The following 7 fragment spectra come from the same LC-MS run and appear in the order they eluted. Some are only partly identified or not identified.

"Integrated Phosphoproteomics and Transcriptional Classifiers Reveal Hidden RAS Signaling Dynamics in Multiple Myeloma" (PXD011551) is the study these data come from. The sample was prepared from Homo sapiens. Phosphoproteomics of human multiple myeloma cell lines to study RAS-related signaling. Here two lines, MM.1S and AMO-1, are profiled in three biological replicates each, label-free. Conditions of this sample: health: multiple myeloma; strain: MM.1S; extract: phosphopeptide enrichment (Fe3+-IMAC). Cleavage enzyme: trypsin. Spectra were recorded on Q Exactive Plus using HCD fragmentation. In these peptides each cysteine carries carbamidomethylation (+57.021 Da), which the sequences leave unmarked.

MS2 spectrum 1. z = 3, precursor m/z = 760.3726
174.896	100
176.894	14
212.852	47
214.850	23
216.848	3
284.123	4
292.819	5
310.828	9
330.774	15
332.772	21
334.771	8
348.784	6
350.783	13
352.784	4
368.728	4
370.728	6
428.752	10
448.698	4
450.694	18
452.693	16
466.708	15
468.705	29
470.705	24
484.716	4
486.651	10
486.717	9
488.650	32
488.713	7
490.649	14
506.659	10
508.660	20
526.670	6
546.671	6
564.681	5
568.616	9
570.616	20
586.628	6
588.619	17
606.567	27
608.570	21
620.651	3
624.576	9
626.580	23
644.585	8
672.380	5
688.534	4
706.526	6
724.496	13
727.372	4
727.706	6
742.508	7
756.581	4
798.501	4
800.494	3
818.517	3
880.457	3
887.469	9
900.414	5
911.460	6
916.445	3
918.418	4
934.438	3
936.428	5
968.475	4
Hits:
* S(ph)AASREDLVGPEVGASPQSGRK picked at isotope +1 (50%)
* SAAS(ph)REDLVGPEVGASPQSGRK picked at isotope +1 (10%)
These differ only in where the modification sits.
Matched peaks, assuming the first:
672.380,y6
727.372,prec-H3PO4(3+)
727.706,prec-H3PO4(3+) isotope
887.469,y9
911.460,b9-H3PO4
968.475,b10-H3PO4

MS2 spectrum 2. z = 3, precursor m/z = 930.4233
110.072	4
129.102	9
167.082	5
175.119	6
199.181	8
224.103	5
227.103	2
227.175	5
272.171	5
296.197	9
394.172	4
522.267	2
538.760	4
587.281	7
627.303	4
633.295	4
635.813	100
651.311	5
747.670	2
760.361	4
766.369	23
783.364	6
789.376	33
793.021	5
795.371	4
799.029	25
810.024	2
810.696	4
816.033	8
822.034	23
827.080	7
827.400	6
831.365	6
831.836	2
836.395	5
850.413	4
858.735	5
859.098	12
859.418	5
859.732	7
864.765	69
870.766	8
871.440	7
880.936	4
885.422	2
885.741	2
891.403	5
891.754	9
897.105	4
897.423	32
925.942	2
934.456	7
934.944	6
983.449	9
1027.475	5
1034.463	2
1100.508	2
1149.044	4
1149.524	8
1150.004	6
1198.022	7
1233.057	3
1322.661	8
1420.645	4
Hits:
* IIS(ph)PGSSTPSSTRS(ph)PPPGRDESYPR picked at isotope +1 (80%)
* IIS(ph)PGSSTPSS(ph)TRSPPPGRDESYPR picked at isotope +1 (10%)
* IIS(ph)PGSSTPSST(ph)RSPPPGRDESYPR picked at isotope +1 (5%)
These differ only in where the modification sits.
Matched peaks, assuming the first:
175.119,y1
199.181,a2
227.175,b2
272.171,y2
296.197,b3-H3PO4
394.172,b3
522.267,y4
538.760,y9(2+)
587.281,y10(2+)
627.303,y11-NH3(2+)
633.295,y5-H2O
635.813,y11(2+)
651.311,y5
799.029,y22(3+)
891.403,y15(2+)
897.423,prec-H3PO4(3+)
934.456,y17-H3PO4(2+)
983.449,y17(2+)
1149.044,y22-H3PO4(2+)
1420.645,b14-H3PO4

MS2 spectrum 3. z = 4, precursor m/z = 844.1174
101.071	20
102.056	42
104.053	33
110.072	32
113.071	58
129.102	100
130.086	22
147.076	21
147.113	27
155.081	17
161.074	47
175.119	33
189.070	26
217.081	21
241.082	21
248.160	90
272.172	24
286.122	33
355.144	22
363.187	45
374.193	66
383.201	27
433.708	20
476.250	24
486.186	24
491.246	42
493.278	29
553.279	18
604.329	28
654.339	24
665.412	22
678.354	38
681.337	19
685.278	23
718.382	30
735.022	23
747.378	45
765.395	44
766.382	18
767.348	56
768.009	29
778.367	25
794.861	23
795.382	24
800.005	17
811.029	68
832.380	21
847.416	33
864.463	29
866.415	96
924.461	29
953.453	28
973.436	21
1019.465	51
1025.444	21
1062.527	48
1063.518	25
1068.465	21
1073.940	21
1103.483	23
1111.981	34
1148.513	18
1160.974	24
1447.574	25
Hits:
* GMPPGLQGQSVSSGSSEIKS(ph)DDEGDENLQDTK picked at isotope +1 (45%)
* GMPPGLQGQSVSSGSS(ph)EIKSDDEGDENLQDTK picked at isotope +1 (30%)
* GMPPGLQGQSVSSGS(ph)SEIKSDDEGDENLQDTK picked at isotope +1 (25%)
These differ only in where the modification sits.
Matched peaks, assuming the first:
101.071,imm(Q)
102.056,imm(E)
104.053,imm(M)
129.102,y1-H2O
130.086,y1-NH3
147.113,y1
161.074,a2
189.070,b2
248.160,y2
286.122,b3
363.187,y3
491.246,y4
493.278,PPGLQ internal
553.279,b6
604.329,y5
681.337,b7
718.382,y6
847.416,y7
866.415,b9
953.453,b10
1019.465,y9
1068.465,y20-H3PO4(2+)
1073.940,y19(2+)
1111.981,y21-H3PO4(2+)
1148.513,y10
1160.974,y21(2+)
1447.574,y13-H3PO4

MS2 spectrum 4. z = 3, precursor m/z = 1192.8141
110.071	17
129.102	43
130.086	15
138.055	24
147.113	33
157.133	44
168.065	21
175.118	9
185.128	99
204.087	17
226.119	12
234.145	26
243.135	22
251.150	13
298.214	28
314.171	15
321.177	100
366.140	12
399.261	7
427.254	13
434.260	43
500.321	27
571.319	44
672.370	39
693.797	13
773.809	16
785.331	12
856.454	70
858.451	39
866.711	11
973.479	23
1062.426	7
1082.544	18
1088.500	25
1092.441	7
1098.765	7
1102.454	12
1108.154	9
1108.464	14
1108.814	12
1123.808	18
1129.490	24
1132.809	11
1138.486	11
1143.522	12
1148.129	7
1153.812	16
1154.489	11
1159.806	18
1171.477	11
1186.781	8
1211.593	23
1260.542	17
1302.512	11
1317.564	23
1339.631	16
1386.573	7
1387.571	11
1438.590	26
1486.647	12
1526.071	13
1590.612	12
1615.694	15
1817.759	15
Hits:
* IALESEGRPEEQM(ox)ESDNCS(ph)GGDDDWTHLSSK picked at isotope +1 (90%)
* IALESEGRPEEQM(ox)ES(ph)DNCSGGDDDWTHLSSK picked at isotope +1 (5%)
These differ only in where the modification sits.
Matched peaks, assuming the first:
110.071,imm(H)
129.102,y1-H2O
130.086,y1-NH3
147.113,y1
157.133,a2
185.128,b2
234.145,y2
243.135,LE internal
251.150,HL internal
298.214,b3
314.171,ALE internal
321.177,y3
399.261,a4
427.254,b4
434.260,y4
571.319,y5
672.370,y6
693.797,y13-H3PO4(2+)
773.809,y14-H3PO4(2+)
856.454,b8
858.451,y7
973.479,y8
1082.544,b10
1088.500,y9
1159.806,prec-H3PO4(3+)
1211.593,b11
1260.542,y11
1317.564,y12
1339.631,b12
1386.573,y13-H3PO4
1387.571,y13-H3PO4 isotope
1590.612,y28-H3PO4(2+)
1817.759,b16

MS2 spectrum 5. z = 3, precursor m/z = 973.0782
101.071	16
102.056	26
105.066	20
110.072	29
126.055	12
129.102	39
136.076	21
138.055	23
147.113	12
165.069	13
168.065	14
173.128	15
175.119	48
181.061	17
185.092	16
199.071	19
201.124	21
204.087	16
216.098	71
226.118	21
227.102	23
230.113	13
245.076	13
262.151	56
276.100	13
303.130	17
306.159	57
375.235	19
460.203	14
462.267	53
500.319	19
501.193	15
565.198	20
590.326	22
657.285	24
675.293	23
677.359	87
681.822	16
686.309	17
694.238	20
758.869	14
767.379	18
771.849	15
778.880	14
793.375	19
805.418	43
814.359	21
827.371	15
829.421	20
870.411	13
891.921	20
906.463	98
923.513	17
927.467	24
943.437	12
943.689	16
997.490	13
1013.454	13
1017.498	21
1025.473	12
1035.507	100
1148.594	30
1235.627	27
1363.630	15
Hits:
* SQSSEGVSSLS(ph)SS(ph)PSNSLETQSQSLSR picked at isotope +1 (20%)
* SQSSEGVSS(ph)LSSS(ph)PSNSLETQSQSLSR picked at isotope +1 (15%)
* SQSSEGVSSLSS(ph)S(ph)PSNSLETQSQSLSR picked at isotope +1 (15%)
* SQSSEGVS(ph)SLSSS(ph)PSNSLETQSQSLSR picked at isotope +1 (10%)
These differ only in where the modification sits.
Matched peaks, assuming the first:
101.071,imm(Q)
102.056,imm(E)
173.128,SL-CO internal
175.119,y1
185.092,PS internal
199.071,b2-NH3
201.124,SL internal
216.098,b2
230.113,TQ internal
262.151,y2
303.130,b3
375.235,y3
462.267,y4
501.193,b5-H2O
590.326,y5
657.285,b7-H2O
675.293,b7
677.359,y6
758.869,y14-NH3(2+)
767.379,y14(2+)
805.418,y7
906.463,y8
1017.498,y9-H2O
1035.507,y9
1148.594,y10
1235.627,y11

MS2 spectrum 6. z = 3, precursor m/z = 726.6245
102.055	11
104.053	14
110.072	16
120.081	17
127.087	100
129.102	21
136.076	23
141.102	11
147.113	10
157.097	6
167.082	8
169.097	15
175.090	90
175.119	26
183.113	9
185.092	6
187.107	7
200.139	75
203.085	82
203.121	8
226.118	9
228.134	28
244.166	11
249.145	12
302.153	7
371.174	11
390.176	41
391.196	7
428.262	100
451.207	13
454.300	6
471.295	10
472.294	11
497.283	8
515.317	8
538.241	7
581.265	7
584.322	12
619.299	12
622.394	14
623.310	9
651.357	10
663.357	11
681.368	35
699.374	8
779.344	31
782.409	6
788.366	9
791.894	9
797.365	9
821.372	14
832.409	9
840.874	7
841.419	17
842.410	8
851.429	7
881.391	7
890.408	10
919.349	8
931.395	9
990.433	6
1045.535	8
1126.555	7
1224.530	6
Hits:
* AMVS(ph)PFHS(ph)PPSTPSS(ph)PGVR (75%)
Matched peaks:
104.053,imm(M)
110.072,imm(H)
120.081,imm(F)
129.102,GV-CO internal
157.097,GV internal
167.082,PS-H2O internal
175.090,a2
175.119,y1
185.092,PS internal
203.085,b2
249.145,y5-H3PO4(2+)
302.153,b3
371.174,b4-H3PO4
390.176,y7(2+)
428.262,y4
497.283,y5-H3PO4
581.265,y11(2+)
681.368,y7-H3PO4
779.344,y7
782.409,y8-H3PO4
919.349,b8-H3PO4

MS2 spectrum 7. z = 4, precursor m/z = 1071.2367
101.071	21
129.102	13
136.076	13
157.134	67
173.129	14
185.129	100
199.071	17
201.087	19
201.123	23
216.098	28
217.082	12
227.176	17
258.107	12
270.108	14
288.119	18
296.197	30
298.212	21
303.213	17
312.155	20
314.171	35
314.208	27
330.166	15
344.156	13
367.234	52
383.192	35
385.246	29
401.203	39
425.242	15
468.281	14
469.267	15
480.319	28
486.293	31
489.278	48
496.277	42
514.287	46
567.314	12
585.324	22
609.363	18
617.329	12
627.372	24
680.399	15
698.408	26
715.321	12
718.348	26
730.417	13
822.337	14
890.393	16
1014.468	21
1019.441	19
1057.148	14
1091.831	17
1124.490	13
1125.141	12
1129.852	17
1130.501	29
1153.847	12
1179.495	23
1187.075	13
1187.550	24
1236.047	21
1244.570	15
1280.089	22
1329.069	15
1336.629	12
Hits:
* LAESLLALSQQEELADLPKDYLLS(ph)ES(ph)EDEGDNDGERK picked at isotope +2 (50%)
* LAESLLALSQQEELADLPKDY(ph)LLS(ph)ESEDEGDNDGERK picked at isotope +2 (20%)
* LAESLLALSQQEELADLPKDY(ph)LLSES(ph)EDEGDNDGERK picked at isotope +2 (15%)
These differ only in where the modification sits.
Matched peaks, assuming the first:
101.071,imm(Q)
129.102,y1-H2O
136.076,imm(Y)
157.134,a2
173.129,SL-CO internal
185.129,b2
199.071,ES-H2O internal
201.087,AE internal
201.123,SL internal
216.098,SQ internal
217.082,ES internal
227.176,LL internal
258.107,QE internal
270.108,AES-H2O internal
288.119,AES internal
296.197,SLL-H2O internal
298.212,LLA internal
303.213,y2
312.155,ESL-H2O internal
314.171,b3
314.208,SLL internal
330.166,ESL internal
344.156,SQQ internal
383.192,b4-H2O
385.246,SLLA internal
401.203,b4
486.293,a5
489.278,y4
496.277,b5-H2O
514.287,b5
609.363,b6-H2O
617.329,PKDYL internal
627.372,b6
680.399,b7-H2O
698.408,b7
718.348,y6
730.417,PKDYLL internal
890.393,y8
1019.441,y9
1179.495,y20-H3PO4(2+)
1329.069,y23-H3PO4(2+)